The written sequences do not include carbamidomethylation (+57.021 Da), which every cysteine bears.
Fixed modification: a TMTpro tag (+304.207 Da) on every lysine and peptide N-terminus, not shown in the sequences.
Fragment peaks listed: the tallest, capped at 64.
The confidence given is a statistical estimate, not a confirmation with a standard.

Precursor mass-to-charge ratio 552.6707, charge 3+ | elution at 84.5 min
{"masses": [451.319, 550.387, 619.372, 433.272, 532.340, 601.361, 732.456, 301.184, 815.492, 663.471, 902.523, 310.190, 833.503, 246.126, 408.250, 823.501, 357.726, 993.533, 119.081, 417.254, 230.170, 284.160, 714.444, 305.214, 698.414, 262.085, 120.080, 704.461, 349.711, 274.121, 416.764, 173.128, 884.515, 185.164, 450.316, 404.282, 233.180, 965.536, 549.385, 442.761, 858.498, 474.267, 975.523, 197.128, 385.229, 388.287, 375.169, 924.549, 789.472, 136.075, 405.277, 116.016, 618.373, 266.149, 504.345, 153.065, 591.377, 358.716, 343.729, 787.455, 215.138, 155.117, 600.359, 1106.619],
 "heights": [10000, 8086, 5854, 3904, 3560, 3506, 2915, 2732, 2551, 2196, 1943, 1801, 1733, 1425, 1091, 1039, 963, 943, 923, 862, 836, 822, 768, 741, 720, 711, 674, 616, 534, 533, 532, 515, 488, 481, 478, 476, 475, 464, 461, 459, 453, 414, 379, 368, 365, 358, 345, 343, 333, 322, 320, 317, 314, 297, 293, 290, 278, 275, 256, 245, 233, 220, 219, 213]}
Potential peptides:
- QVSLTCLVK: 99%
Modifications: only the fixed ones
Formula: C61[13C]14H132N14[15N]4O20S
Mass error: -2.1 ppm
Share of listed intensity explained: 70%
Cleavages seen: 8 of 8
Measured neutral mass: 1654.990 Da
Residues whose order the peaks leave open: none
Identified fragments: 451.32 -> y1 +K | 550.39 -> y2 +V | 663.47 -> y3 +L | 823.50 -> y4 +C | 924.55 -> y5 +T | 433.27 -> b1 +Q | 532.34 -> b2 +V | 619.37 -> b3 +S | 732.46 -> b4 +L | 833.50 -> b5 +T | 993.53 -> b6 +C | 1106.62 -> b7 +L | 601.36 -> b3-H2O | 714.44 -> b4-H2O | 815.49 -> b5-H2O | 975.52 -> b6-H2O | 405.28 -> a1 | 504.35 -> a2 | 591.38 -> a3 | 704.46 -> a4 | 965.54 -> a6 | 197.13 -> int(LT-H2O) | 215.14 -> int(LT) | 246.13 -> int(CL-CO) | 262.09 -> int(TC) | 274.12 -> int(CL) | 375.17 -> int(LTC) | 305.21 -> tag ion

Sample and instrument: Origin (species): Homo sapiens. Enzyme: trypsin. These are HCD spectra acquired on Orbitrap Exploris 480.